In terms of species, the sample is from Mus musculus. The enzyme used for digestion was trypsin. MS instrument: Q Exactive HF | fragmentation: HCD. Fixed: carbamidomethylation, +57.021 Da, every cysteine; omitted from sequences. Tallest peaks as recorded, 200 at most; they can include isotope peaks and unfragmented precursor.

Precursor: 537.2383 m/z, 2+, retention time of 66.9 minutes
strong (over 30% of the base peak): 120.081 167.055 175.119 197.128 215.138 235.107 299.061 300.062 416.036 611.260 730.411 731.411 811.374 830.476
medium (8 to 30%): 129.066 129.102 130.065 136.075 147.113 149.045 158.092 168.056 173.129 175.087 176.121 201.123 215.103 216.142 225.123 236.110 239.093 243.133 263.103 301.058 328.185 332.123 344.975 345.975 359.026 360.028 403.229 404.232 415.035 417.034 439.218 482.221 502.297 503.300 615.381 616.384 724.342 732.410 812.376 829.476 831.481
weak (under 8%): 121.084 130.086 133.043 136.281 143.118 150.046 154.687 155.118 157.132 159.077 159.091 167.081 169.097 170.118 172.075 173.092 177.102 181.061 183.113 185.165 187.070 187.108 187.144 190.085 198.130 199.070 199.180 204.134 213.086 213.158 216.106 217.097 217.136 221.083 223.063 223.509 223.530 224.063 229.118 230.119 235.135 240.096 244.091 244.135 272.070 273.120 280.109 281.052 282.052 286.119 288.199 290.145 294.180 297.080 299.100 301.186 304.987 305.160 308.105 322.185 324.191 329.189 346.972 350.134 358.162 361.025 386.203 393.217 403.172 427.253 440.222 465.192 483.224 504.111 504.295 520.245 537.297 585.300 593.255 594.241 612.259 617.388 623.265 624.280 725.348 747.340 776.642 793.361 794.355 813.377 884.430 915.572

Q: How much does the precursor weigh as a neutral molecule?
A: Result 1072.462 Da; calc: (m/z − 1.00728) × 2.

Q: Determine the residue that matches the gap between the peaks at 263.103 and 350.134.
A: With a residue mass of 87.032, serine (S) matches the gap of 87.031.

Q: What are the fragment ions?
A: a2 at 235.107; y6 at 811.374; immonium F at 120.081; y1 at 175.119; y4 at 611.260; y5 at 724.342; y6 M+1 at 812.376; y3 at 482.221; b2 at 263.103; b3-H2O at 332.123; y1-NH3 at 158.092; y1 M+1 at 176.121; a2 M+1 at 236.110; y4 M+1 at 612.259; y2-NH3 at 305.160; immonium F M+1 at 121.084; y2 at 322.185; b3 at 350.134; y3-NH3 at 465.192; y3 M+1 at 483.224; y5 M+1 at 725.348; immonium C(cam) at 133.043; y6 M+2 at 813.377; y6-NH3 at 794.355; y6-H2O at 793.361; y4-H2O at 593.255

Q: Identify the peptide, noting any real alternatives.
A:
#1 DFSLECFR (0.99)
Probable co-eluting peptide: EIVDLVLDR/2 at m/z 536.30, with b2 at 243.133; y2 at 290.145; y3 at 403.229; y4 at 502.297; y5 at 615.381; y6 at 730.411; y7 at 829.476